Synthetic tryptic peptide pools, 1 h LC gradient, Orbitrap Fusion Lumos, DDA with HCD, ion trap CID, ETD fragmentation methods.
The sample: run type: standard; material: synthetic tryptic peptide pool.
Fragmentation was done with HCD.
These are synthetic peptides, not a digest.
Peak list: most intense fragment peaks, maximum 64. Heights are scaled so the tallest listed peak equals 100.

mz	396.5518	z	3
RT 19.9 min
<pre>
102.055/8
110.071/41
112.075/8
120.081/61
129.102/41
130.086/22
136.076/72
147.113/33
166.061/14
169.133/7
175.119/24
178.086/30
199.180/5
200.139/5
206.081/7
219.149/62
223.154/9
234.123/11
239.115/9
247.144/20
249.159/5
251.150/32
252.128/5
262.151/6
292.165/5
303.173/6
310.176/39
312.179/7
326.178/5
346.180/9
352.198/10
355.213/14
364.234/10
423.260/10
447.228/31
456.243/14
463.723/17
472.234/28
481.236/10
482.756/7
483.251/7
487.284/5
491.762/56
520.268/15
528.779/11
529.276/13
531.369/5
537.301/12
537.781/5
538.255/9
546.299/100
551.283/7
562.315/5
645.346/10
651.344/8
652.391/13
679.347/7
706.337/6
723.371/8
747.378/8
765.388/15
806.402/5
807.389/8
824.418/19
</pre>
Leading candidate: ILHTGENLYK
Confidence: 50%
Close rivals: IIHTGENLYK (50%)
Mass alone cannot separate the I and L versions.
Peaks accounted for for the first candidate: 136.08 is imm(Y), 129.10 is y1-H2O, 110.07 is imm(H), 310.18 is y2, 147.11 is y1, 472.23 is y8-H2O 2+, 130.09 is y1-NH3, 824.42 is y7, 765.39 is b7, 529.28 is y9-NH3 2+, 537.30 is y4, 528.78 is y9-H2O 2+, 481.24 is y8 2+, 364.23 is b3, 423.26 is y3, 352.20 is internal LHT, 747.38 is b7-H2O, 807.39 is y7-NH3, 102.06 is imm(E), 723.37 is y6, 651.34 is b6, 706.34 is y6-NH3, 806.40 is y7-H2O, 199.18 is a2, 292.17 is y2-H2O, 537.78 is y9 2+, 326.18 is b6 2+